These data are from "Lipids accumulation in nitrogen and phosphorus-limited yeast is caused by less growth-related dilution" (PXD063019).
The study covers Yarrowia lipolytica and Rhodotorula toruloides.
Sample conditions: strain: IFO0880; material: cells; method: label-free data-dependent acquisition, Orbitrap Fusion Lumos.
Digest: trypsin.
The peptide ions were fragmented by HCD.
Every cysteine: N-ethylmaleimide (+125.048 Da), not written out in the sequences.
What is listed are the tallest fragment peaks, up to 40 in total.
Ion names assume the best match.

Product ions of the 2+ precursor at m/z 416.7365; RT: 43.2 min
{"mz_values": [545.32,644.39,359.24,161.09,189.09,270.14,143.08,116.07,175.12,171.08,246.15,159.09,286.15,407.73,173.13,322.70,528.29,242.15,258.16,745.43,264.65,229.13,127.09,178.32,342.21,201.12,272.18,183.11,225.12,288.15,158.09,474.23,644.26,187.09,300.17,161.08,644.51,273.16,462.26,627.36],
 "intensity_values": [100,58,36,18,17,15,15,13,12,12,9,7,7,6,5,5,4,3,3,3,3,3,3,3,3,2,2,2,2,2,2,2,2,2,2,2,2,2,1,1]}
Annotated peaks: 158.09 (y1-NH3), 159.09 (imm(W)), 161.09 (a2), 171.08 (b2-H2O), 173.13 (TV-CO internal), 175.12 (y1), 183.11 (TV-H2O internal), 189.09 (b2), 201.12 (TV internal), 229.13 (y2-NH3), 246.15 (y2), 258.16 (VW-CO internal), 264.65 (y4-NH3^2), 270.14 (b3-H2O), 272.18 (WL-CO internal), 273.16 (y4^2), 286.15 (VW internal), 288.15 (b3), 300.17 (WL internal), 322.70 (y5^2), 342.21 (y3-NH3), 359.24 (y3), 407.73 (p-H2O^2), 474.23 (b4), 528.29 (y4-NH3), 545.32 (y4), 627.36 (y5-NH3), 644.39 (y5), 745.43 (y6)
Peptide call: STVWLAR (0.99)
Mods: none | Theoretical neutral mass: 831.4603 Da | Precursor mass error: -2.2 ppm | Cleavages seen: 6 of 6 | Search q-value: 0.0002 | Order taken from the database: none